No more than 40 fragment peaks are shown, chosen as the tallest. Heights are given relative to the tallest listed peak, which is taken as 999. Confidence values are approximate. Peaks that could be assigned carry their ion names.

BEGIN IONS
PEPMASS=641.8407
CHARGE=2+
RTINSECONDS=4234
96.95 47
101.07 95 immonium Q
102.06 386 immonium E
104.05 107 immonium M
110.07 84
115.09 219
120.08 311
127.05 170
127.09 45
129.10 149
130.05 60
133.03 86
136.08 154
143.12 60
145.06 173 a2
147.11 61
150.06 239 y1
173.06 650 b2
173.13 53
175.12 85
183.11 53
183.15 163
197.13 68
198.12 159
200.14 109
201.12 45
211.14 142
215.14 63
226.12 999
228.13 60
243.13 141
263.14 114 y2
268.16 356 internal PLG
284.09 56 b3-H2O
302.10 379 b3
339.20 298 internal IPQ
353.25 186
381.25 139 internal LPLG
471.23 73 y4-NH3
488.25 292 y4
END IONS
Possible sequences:
1. GDELPLGIPQLM [0.70]
2. anything else [0.30]

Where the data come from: Digestion protease: trypsin. Peptide fragmentation: HCD.